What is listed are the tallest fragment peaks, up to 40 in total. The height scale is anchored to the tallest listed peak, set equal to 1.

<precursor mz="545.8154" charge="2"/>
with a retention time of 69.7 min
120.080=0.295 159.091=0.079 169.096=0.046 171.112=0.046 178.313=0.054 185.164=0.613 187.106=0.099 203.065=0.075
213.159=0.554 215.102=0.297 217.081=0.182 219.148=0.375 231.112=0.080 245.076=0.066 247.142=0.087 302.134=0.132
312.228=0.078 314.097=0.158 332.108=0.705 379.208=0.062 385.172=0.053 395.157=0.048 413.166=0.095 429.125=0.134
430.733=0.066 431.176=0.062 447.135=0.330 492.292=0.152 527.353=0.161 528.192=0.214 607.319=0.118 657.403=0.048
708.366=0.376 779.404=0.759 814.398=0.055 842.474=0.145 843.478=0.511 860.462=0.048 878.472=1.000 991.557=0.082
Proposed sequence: VLVATDIFGR
Assignment confidence: near certain, 99%
Close rivals: none found
Mods: none | Elemental formula: C50H83N13O14 | Monoisotopic mass: 1089.6182 Da | Mass error: -1.8 ppm | Matched intensity: 52% | Bond coverage: 7 of 9 | Observed mass: 1089.616 Da | Order not shown by the fragments: F8-R10
Assignments: 120.080: imm F; 171.112: int. VA; 185.164: a2+; 213.159: b2+; 217.081: int. TD; 312.228: b3+; 379.208: y3+; 430.733: y8-H2O++; 492.292: y4+; 607.319: y5+; 708.366: y6+; 779.404: y7+; 860.462: y8-H2O+; 878.472: y8+; 991.557: y9+

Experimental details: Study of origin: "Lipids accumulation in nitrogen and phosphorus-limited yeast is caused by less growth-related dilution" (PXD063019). Species listed for the study: Yarrowia lipolytica and Rhodotorula toruloides. Enzyme: trypsin. Dissociation method: HCD.